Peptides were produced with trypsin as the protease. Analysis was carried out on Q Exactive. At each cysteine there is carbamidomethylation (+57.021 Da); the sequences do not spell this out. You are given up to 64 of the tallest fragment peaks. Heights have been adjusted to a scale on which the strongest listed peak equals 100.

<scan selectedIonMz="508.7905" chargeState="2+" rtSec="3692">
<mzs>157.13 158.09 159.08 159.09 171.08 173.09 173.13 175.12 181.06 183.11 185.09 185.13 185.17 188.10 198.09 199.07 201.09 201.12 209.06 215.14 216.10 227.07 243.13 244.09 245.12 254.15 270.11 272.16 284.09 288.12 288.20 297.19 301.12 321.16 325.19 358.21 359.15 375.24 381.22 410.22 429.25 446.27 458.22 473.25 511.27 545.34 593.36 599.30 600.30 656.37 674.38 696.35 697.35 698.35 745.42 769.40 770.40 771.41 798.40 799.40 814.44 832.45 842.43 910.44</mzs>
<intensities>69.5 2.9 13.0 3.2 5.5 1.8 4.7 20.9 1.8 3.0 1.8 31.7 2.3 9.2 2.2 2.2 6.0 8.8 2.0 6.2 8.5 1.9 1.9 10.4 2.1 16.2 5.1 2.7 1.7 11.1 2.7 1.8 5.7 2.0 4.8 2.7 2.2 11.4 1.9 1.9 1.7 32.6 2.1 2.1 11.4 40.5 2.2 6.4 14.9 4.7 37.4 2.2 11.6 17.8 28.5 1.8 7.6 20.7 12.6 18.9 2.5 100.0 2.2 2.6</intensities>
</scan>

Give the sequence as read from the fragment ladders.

The precursor at m/z 508.7905 with charge 2+ has a neutral mass of 1015.566 Da.

y ions, from the C-terminus, starting at water plus a proton (19.018):
y1 175.12: +156.10 = R
y2 288.20: +113.08 = L/I
y3 375.24: +87.04 = S
y4 446.27: +71.03 = A
y5 545.34: +99.07 = V
y6 674.38: +129.04 = E
y7 745.42: +71.04 = A
y8 832.45: +87.03 = S
Final y -> MH+: 184.12 = maybe A + L/I; order not shown

The b series is read from the N-terminus and starts from a proton (1.007):
b2 185.13: +184.12 = maybe A + L/I; order not shown
b3 272.16: +87.03 = S

What the steps support is <gap 184.12>SAEVASLR; they leave the rest open. Each L may be isoleucine.

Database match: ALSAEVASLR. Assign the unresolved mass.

184.12: AL, 184.121 by calculation
Its calculated mass is 1015.566 Da, and the precursor gives 1015.566.

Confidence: high, 99%
Identified fragments:
157.13  a_2
158.09  y_1-NH3
159.08  int(SA)
173.09  int(AE-CO)
173.13  int(LS-CO)
175.12  y_1
183.11  int(LS-H2O)
185.13  b_2
201.09  int(AE)
201.12  int(LS)
254.15  b_3-H2O
270.11  int(SAE-H2O)
272.16  b_3
288.12  int(SAE)
288.20  y_2
325.19  b_4-H2O
358.21  y_3-NH3
375.24  y_3
429.25  y_4-NH3
446.27  y_4
545.34  y_5
656.37  y_6-H2O
674.38  y_6
745.42  y_7
814.44  y_8-H2O
832.45  y_8